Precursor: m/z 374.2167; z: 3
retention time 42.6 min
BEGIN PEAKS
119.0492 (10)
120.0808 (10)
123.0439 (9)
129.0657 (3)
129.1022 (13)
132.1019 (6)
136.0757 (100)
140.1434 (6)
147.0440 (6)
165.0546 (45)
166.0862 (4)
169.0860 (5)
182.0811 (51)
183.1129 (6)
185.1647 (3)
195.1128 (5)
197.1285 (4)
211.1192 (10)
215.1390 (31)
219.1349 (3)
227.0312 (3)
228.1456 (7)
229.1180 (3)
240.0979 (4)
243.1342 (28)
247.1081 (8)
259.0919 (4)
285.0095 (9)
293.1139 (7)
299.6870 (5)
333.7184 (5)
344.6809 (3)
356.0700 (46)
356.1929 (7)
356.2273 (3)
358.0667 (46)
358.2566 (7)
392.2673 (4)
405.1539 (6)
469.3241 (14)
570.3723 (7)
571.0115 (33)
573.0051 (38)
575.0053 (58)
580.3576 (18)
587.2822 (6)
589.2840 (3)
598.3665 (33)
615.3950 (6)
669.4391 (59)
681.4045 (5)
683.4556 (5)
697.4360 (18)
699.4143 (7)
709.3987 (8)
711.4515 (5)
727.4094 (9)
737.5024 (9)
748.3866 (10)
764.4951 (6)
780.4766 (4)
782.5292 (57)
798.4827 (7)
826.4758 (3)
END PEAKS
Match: ARLKEVLEY
How sure: high
Calculated monoisotopic mass: 1119.6288 Da
Backbone bonds with an ion: 5 of 8
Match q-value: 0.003
Protein: Farnesyl pyrophosphate synthase (FDPS, P14324)
Position in protein: 109-117
Species: Homo sapiens
Annotated peaks: 182.0811 y1 | 228.1456 b2 | 469.3241 b4 | 598.3665 b5 | 299.6870 b5 2+ | 697.4360 b6 | 293.1139 y2-H2O | 211.1192 b2-NH3 | 580.3576 b5-H2O | 570.3723 a5 | 669.4391 a6 | 136.0757 imm Y

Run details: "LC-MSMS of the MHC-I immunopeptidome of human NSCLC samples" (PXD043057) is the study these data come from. organism=Homo sapiens. Sample conditions: material: lung tumor tissue; clinical group: non-small cell lung carcinoma; extract: MHC class I immunoprecipitation (W6/32), eluted peptides. Sample preparation did not include digestion with a protease. These spectra were measured on orbitrap.